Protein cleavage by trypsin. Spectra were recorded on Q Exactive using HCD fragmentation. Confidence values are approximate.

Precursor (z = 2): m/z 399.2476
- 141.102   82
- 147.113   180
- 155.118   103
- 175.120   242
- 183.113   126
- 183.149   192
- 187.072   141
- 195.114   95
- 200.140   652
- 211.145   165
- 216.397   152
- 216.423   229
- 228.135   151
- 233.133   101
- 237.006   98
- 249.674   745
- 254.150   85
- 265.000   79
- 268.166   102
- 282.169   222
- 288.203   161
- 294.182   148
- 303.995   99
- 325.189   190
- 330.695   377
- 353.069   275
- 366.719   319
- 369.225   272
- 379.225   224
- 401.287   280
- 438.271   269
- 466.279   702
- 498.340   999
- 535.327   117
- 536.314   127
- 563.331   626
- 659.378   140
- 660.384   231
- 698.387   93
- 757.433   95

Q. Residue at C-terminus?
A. Arginine (R)

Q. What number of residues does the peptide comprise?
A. The peptide has 7 residues.

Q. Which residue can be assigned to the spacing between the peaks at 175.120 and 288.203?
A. With a residue mass of 113.084, leucine or isoleucine (L/I) matches the gap of 113.083.

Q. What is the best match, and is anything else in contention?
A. EGLPLIR (very likely)

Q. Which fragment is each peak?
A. 175.120 (y1) | 288.203 (y2) | 401.287 (y3) | 498.340 (y4) | 249.674 (y4 2+) | 187.072 (b2) | 268.166 (int. GLP)

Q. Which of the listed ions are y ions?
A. y1, y2, y3 and y4.

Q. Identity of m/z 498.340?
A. You are looking at y4 at m/z 498.340, which corresponds to the last 4 residues (PLIR), charge 1+.

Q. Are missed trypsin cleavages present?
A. No.

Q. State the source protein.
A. Coagulation factor V (F5, Q28107), residues 1009 to 1015.